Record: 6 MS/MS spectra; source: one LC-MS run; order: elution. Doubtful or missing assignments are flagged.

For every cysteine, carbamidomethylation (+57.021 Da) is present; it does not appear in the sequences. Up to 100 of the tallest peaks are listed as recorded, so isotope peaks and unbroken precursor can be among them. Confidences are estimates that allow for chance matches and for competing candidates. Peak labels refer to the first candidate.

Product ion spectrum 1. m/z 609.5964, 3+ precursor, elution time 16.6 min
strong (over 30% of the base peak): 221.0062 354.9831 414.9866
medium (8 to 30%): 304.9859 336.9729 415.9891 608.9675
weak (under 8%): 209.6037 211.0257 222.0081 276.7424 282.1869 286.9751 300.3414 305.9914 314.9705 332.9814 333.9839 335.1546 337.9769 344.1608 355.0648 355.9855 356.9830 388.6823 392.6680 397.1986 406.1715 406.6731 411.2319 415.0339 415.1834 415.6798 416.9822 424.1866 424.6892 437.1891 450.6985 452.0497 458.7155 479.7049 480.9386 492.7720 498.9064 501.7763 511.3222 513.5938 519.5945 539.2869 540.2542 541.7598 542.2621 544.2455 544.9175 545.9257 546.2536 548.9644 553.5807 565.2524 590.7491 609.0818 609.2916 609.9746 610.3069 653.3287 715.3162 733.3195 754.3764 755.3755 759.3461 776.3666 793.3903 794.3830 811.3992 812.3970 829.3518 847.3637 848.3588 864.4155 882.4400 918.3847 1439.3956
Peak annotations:
m/z 282.1869: y2 +TR[+6.0201]
m/z 411.2319: y3 +E
m/z 539.2869: y4 +Q
m/z 653.3287: y5 +N
m/z 754.3764: y6 +T
m/z 811.3992: y7 +G
m/z 882.4400: y8 +A
m/z 793.3903: y7-18
m/z 794.3830: y7-17
m/z 397.1986: y7-18^2
m/z 864.4155: y8-18
m/z 733.3195: b7-98
m/z 847.3637: b8-98
m/z 424.1866: b8-98^2
m/z 424.6892: b8-98^2+i
m/z 755.3755: y6+i
m/z 812.3970: y7+i
Proposed peptide: EGR[+6.0201]GES[+79.9663]ENAGTNQETR[+6.0201]
Est. probability: 90%
Precursor error: +2.4 ppm | Intensity explained: 8% | Backbone bonds with an ion: 7 of 15 | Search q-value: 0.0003 | Order not fixed by the main ion series: E1-N8, T15-R16

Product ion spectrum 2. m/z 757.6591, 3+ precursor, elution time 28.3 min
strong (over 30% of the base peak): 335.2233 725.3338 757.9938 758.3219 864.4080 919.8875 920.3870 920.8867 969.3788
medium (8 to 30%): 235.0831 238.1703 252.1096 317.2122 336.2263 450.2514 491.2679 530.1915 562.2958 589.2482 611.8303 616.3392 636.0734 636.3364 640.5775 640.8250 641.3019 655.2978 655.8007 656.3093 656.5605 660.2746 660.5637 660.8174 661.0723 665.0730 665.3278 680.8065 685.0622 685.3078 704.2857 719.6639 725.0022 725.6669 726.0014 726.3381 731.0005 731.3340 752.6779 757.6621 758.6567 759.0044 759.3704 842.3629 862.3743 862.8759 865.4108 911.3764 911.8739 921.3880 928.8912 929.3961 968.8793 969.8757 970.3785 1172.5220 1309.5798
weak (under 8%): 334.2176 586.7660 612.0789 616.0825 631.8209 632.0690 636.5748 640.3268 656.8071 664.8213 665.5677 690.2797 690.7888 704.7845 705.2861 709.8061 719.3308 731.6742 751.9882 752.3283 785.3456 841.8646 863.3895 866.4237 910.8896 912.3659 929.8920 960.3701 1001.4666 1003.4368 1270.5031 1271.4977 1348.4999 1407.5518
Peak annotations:
m/z 238.1703: y2 +SK[+4.0251]
m/z 335.2233: y3 +P
m/z 450.2514: y4 +D
m/z 864.4080: y8
m/z 1001.4666: y9 +H
m/z 841.8646: y15^2
m/z 589.2482: b5
m/z 1270.5031: b11
m/z 1407.5518: b12 +H
m/z 704.2857: b12^2
m/z 911.3764: b16^2
m/z 968.8793: b17^2 +D
m/z 317.2122: y3-18
m/z 491.2679: b5-98
m/z 1172.5220: b11-98
m/z 586.7660: b11-98^2
m/z 1309.5798: b12-98
m/z 655.2978: b12-98^2
m/z 862.3743: b16-98^2
m/z 919.8875: b17-98^2
m/z 960.3701: b17-17^2
m/z 725.0022: p-98^3
m/z 751.9882: p-17^3
m/z 757.6621: p^3
m/z 530.1915: int. PMADD
m/z 336.2263: y3+i
m/z 655.8007: b12-98^2+i
m/z 704.7845: b12^2+i
m/z 705.2861: b12^2+2i
m/z 725.3338: p-98^3+i
m/z 725.6669: p-98^3+2i
m/z 726.0014: p-98^3+3i
m/z 752.3283: p-17^3+i
m/z 757.9938: p^3+i
m/z 758.3219: p^3+2i
m/z 758.6567: p^3+3i
m/z 842.3629: y15^2+i
m/z 862.8759: b16-98^2+i
m/z 865.4108: y8+i
m/z 911.8739: b16^2+i
m/z 920.3870: b17-98^2+i
m/z 920.8867: b17-98^2+2i
m/z 921.3880: b17-98^2+3i
m/z 969.3788: b17^2+i
m/z 969.8757: b17^2+2i
m/z 970.3785: b17^2+3i
m/z 1271.4977: b11+i
Proposed peptide: TASR[+6.0201]S[+79.9663]PASCHEHPMADDPSK[+4.0251]
Est. probability: 85%
Precursor error: +2.8 ppm | Intensity explained: 64% | Backbone bonds with an ion: 6 of 19 | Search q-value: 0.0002 | Order not fixed by the main ion series: T1-S5, P6-E11, P13-D16, S19-K20

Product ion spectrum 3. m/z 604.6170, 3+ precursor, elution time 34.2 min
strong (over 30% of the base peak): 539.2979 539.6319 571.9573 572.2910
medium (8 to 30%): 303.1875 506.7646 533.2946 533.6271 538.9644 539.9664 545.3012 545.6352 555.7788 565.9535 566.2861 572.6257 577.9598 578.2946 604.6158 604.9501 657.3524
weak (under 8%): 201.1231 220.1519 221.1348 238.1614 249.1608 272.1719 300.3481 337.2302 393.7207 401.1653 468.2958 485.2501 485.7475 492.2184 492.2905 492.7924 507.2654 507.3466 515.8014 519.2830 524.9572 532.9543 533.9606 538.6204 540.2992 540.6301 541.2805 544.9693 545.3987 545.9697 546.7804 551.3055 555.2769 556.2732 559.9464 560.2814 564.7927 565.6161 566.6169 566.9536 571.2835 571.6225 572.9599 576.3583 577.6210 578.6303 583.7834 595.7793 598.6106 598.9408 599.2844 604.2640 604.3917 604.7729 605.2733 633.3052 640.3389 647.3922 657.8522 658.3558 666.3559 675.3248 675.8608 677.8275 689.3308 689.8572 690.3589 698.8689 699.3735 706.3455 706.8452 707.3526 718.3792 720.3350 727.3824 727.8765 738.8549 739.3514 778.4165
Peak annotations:
m/z 238.1614: y2 +GR[+6.0201]
m/z 337.2302: y3 +V
m/z 541.2805: y10^2
m/z 677.8275: y13^2 +GSE
m/z 706.3455: y14^2 +G
m/z 220.1519: b2 +R[+6.0201]G
m/z 401.1653: b3 +T[+79.9663]
m/z 221.1348: y2-17
m/z 576.3583: y6-98
m/z 647.3922: y7-98
m/z 492.2905: y10-98^2
m/z 657.3524: y14-98^2
m/z 303.1875: b3-98
m/z 633.3052: b7-98
m/z 720.3350: b8-98
m/z 485.2501: b10-98^2
m/z 689.3308: b14-98^2
m/z 738.8549: b15-98^2
m/z 571.9573: p-98^3
m/z 598.6106: p-18^3
m/z 604.6158: p^3
m/z 485.7475: b10-98^2+i
m/z 492.7924: y10-98^2+i
m/z 572.2910: p-98^3+i
m/z 572.6257: p-98^3+2i
m/z 572.9599: p-98^3+3i
m/z 598.9408: p-18^3+i
m/z 604.9501: p^3+i
m/z 657.8522: y14-98^2+i
m/z 658.3558: y14-98^2+2i
m/z 706.8452: y14^2+i
m/z 707.3526: y14^2+2i
Proposed peptide: R[+6.0201]GT[+79.9663]GGSESSR[+6.0201]AS[+79.9663]GLVGR[+6.0201]
Est. probability: 70%

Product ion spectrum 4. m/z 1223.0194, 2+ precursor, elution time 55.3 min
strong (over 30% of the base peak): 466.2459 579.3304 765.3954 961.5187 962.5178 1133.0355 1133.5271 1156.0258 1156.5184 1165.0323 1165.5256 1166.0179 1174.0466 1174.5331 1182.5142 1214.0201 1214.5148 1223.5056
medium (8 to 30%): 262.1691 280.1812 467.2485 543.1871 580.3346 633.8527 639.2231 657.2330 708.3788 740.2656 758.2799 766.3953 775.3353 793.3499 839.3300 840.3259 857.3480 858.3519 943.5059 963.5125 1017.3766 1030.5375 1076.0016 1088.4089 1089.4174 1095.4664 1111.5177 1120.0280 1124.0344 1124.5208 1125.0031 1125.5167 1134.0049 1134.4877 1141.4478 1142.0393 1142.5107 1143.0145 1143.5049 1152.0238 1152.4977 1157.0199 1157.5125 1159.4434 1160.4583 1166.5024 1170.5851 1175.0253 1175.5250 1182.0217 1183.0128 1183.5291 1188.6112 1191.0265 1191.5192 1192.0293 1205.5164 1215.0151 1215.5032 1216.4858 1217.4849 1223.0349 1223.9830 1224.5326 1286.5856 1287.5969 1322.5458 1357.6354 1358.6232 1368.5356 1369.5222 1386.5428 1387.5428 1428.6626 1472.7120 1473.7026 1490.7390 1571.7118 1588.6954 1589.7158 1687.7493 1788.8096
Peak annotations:
m/z 280.1812: y2 +EK[+4.0251]
m/z 466.2459: y4 +GE
m/z 579.3304: y5 +I
m/z 708.3788: y6 +E
m/z 765.3954: y7 +G
m/z 961.5187: y9 +PV
m/z 1286.5856: y12 +GTS[+79.9663]
m/z 1357.6354: y13 +A
m/z 1428.6626: y14 +A
m/z 1588.6954: y15 +C
m/z 1687.7493: y16 +V
m/z 1788.8096: y17 +T
m/z 543.1871: b4
m/z 657.2330: b5 +N
m/z 758.2799: b6 +T
m/z 857.3480: b7 +V
m/z 1017.3766: b8 +C
m/z 1088.4089: b9 +A
m/z 1159.4434: b10 +A
m/z 1216.4858: b11 +G
m/z 262.1691: y2-18
m/z 943.5059: y9-18
m/z 1030.5375: y10-98
m/z 1188.6112: y12-98
m/z 639.2231: b5-18
m/z 740.2656: b6-18
m/z 793.3499: b7-64
m/z 839.3300: b7-18
m/z 1141.4478: b10-18
m/z 1386.5428: b13-98
m/z 1174.0466: p-98^2
m/z 1191.0265: p-64^2
m/z 1214.0201: p-18^2
m/z 467.2485: y4+i
m/z 580.3346: y5+i
m/z 766.3953: y7+i
m/z 840.3259: b7-18+i
m/z 858.3519: b7+i
m/z 962.5178: y9+i
m/z 963.5125: y9+2i
m/z 1089.4174: b9+i
m/z 1191.5192: p-64^2+i
m/z 1192.0293: p-64^2+2i
m/z 1214.5148: p-18^2+i
m/z 1215.0151: p-18^2+2i
m/z 1217.4849: b11+i
m/z 1287.5969: y12+i
m/z 1387.5428: b13-98+i
Proposed peptide: EM[+15.9949]EHNTVCAAGTS[+79.9663]PVGEIGEEK[+4.0251]
Est. probability: 99%
Precursor error: +2.8 ppm | Intensity explained: 49% | Backbone bonds with an ion: 14 of 21 | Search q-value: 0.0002 | Order not fixed by the main ion series: E1-H4, T12-S13, P14-V15, G19-E20, E21-K22

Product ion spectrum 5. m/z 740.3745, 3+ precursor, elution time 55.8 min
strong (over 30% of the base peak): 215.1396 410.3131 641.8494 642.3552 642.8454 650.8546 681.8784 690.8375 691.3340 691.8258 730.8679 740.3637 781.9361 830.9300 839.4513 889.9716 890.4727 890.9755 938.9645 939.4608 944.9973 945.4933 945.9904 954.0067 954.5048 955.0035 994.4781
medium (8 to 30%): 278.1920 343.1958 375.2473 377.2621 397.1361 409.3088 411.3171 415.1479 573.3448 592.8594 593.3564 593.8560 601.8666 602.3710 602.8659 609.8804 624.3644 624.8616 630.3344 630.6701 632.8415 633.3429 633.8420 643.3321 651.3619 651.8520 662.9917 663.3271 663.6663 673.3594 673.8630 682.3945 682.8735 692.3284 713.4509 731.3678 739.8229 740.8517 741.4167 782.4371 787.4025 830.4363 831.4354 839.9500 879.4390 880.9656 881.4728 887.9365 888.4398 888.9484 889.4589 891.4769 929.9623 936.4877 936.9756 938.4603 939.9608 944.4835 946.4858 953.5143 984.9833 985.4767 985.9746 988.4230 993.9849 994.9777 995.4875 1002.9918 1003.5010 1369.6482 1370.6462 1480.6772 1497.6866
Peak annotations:
m/z 410.3131: y3 +PR[+6.0201]K[+4.0251]
m/z 673.3594: y10^2
m/z 730.8679: y11^2 +D
m/z 787.4025: y12^2 +I
m/z 830.9300: y13^2 +S
m/z 888.4398: y14^2 +D
m/z 938.9645: y15^2 +T
m/z 1002.9918: y16^2 +Q
m/z 215.1396: b2 +TL
m/z 343.1958: b3 +Q
m/z 624.3644: y10-98^2
m/z 681.8784: y11-98^2
m/z 781.9361: y13-98^2
m/z 839.4513: y14-98^2
m/z 879.4390: y14-18^2
m/z 889.9716: y15-98^2
m/z 929.9623: y15-18^2
m/z 954.0067: y16-98^2
m/z 993.9849: y16-18^2
m/z 994.4781: y16-17^2
m/z 411.3171: y3+i
m/z 624.8616: y10-98^2+i
m/z 673.8630: y10^2+i
m/z 731.3678: y11^2+i
m/z 782.4371: y13-98^2+i
m/z 831.4354: y13^2+i
m/z 839.9500: y14-98^2+i
m/z 888.9484: y14^2+i
m/z 890.4727: y15-98^2+i
m/z 890.9755: y15-98^2+2i
m/z 891.4769: y15-98^2+3i
m/z 939.4608: y15^2+i
m/z 939.9608: y15^2+2i
m/z 954.5048: y16-98^2+i
m/z 955.0035: y16-98^2+2i
m/z 994.9777: y16-17^2+i
m/z 995.4875: y16-17^2+2i
m/z 1003.5010: y16^2+i
Proposed peptide: TLQTDSIDSFETQR[+6.0201]T[+79.9663]PR[+6.0201]K[+4.0251]
Est. probability: 80%
Competing matches: TLQTDSIDS[+79.9663]FETQR[+6.0201]TPR[+6.0201]K[+4.0251] (prob. 5%)
The fragments leave the site open.

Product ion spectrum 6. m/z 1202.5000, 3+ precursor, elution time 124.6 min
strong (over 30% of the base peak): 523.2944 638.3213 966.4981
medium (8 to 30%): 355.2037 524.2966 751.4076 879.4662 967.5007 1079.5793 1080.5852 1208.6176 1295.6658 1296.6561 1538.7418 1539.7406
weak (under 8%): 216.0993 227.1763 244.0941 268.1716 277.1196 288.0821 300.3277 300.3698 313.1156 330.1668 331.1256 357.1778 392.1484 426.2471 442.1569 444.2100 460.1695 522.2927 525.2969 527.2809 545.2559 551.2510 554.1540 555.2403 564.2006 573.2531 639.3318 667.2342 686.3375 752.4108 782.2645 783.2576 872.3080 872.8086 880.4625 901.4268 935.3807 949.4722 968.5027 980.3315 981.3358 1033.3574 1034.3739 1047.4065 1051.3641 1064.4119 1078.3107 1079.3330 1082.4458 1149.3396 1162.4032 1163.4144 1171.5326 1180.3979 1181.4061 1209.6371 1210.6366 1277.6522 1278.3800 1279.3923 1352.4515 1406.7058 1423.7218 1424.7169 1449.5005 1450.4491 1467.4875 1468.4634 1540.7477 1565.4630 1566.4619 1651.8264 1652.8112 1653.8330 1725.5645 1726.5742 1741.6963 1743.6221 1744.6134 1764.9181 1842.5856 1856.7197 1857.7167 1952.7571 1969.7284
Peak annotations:
m/z 268.1716: y2 +SR[+6.0201]
m/z 355.2037: y3 +S
m/z 426.2471: y4 +A
m/z 523.2944: y5 +P
m/z 638.3213: y6 +D
m/z 751.4076: y7 +L
m/z 879.4662: y8 +Q
m/z 966.4981: y9 +S
m/z 1079.5793: y10 +L
m/z 1208.6176: y11 +E
m/z 1295.6658: y12 +S
m/z 1423.7218: y13 +Q
m/z 1538.7418: y14 +D
m/z 1651.8264: y15 +L
m/z 1764.9181: y16 +L
m/z 554.1540: b5
m/z 667.2342: b6 +L
m/z 782.2645: b7 +D
m/z 1078.3107: b9 +T[+79.9663]D
m/z 1149.3396: b10 +A
m/z 1278.3800: b11 +E
m/z 1450.4491: b13 +GD
m/z 1565.4630: b14 +D
m/z 949.4722: y9-17
m/z 1277.6522: y12-18
m/z 1406.7058: y13-17
m/z 980.3315: b9-98
m/z 1051.3641: b10-98
m/z 1180.3979: b11-98
m/z 1352.4515: b13-98
m/z 1467.4875: b14-98
m/z 1743.6221: b16-98
m/z 216.0993: int. QS
m/z 227.1763: int. LL
m/z 244.0941: int. DQ
m/z 277.1196: int. FE
m/z 288.0821: int. GDD
m/z 313.1156: int. DQS-18
m/z 330.1668: int. SEL
m/z 331.1256: int. DQS
m/z 357.1778: int. LDQ
m/z 392.1484: int. DFE
m/z 444.2100: int. LDQS
m/z 460.1695: int. DQSE
m/z 524.2966: y5+i
m/z 525.2969: y5+2i
m/z 752.4108: y7+i
m/z 880.4625: y8+i
m/z 967.5007: y9+i
m/z 968.5027: y9+2i
m/z 981.3358: b9-98+i
m/z 1080.5852: y10+i
m/z 1181.4061: b11-98+i
m/z 1279.3923: b11+i
m/z 1424.7169: y13+i
m/z 1539.7406: y14+i
m/z 1540.7477: y14+2i
m/z 1566.4619: b14+i
m/z 1744.6134: b16-98+i
Proposed peptide: S[+79.9663]PSSDLDT[+79.9663]DAEGDDFELLDQSELSQLDPASSR[+6.0201]
Est. probability: 75%
Competing matches: SPS[+79.9663]SDLDT[+79.9663]DAEGDDFELLDQSELSQLDPASSR[+6.0201] (prob. 15%); SPSS[+79.9663]DLDT[+79.9663]DAEGDDFELLDQSELSQLDPASSR[+6.0201] (prob. 10%)
The fragments leave the site open.

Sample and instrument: The sample material stems from Homo sapiens. The sample: strain: Jurkat (CD22BBz CAR clone) co-incubated with NALM6; material: cells; time: 15 min co-incubation; extract: phosphopeptides (TiO2 and Fe-NTA enrichment); fraction: high pH fraction 11. Cleavage enzyme: trypsin. How were the spectra acquired? On Q Exactive HF-X, using HCD.